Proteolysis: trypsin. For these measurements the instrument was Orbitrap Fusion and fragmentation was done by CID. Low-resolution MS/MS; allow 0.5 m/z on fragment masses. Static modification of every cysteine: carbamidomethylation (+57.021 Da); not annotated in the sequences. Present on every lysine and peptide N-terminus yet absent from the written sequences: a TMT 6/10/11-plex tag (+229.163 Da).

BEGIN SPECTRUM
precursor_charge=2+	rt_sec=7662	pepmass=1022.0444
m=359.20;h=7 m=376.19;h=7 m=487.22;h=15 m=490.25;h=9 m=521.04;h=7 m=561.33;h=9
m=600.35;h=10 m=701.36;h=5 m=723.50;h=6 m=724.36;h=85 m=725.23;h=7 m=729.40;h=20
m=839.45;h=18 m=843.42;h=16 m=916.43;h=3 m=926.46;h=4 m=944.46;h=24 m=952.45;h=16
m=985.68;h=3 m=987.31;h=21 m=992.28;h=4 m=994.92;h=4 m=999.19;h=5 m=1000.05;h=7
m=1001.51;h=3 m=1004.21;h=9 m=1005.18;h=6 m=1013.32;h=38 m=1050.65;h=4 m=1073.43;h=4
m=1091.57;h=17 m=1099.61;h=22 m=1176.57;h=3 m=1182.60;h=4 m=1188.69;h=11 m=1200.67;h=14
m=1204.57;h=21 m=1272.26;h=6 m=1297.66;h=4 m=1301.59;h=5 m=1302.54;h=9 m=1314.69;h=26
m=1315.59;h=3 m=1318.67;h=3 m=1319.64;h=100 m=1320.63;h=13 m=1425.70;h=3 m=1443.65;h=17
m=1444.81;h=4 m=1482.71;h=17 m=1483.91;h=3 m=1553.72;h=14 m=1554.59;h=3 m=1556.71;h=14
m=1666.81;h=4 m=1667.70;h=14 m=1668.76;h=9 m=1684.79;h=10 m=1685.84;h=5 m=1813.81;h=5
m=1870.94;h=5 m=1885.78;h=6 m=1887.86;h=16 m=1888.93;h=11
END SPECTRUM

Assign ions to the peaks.
y1 +K at 376.19; y2 +N at 490.25; y3 +A at 561.33; y4 +Y at 724.36; y5 +D at 839.45; y6 +L at 952.45; y7 +F at 1099.61; y8 +T at 1200.67; y9 +N at 1314.69; y10 +E at 1443.65; y11 +L at 1556.71; y12 +Q at 1684.79; b2 +EQ at 487.22; b3 +L at 600.35; b4 +E at 729.40; b5 +N at 843.42; b6 +T at 944.46; b7 +F at 1091.57; b8 +L at 1204.57; b9 +D at 1319.64; b10 +Y at 1482.71; b11 +A at 1553.72; b12 +N at 1667.70; y8-H2O at 1182.60; y9-NH3 at 1297.66; y10-H2O at 1425.70; y12-H2O at 1666.81; b6-H2O at 926.46; b7-H2O at 1073.43; b9-H2O at 1301.59; b9-NH3 at 1302.54; a4 at 701.36; a6 at 916.43; a8 at 1176.57; parent-H2O 2+ at 1013.32; y4 iso1 at 725.23; y9 iso1 at 1315.59; b9 iso1 at 1320.63; y10 iso1 at 1444.81; b10 iso1 at 1483.91; b11 iso1 at 1554.59; b12 iso1 at 1668.76; y12 iso1 at 1685.84

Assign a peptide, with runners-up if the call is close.
EQLENTFLDYANK
Confidence: 99%

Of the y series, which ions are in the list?
y1, y2, y3, y4, y5, y6, y7, y8, y9, y10, y11 and y12.

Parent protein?
Calcium homeostasis modulator protein 5 (CALHM5, Q8N5C1), residues 224 to 236.

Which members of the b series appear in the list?
b2, b3, b4, b5, b6, b7, b8, b9, b10, b11 and b12.

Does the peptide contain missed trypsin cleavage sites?
None were missed.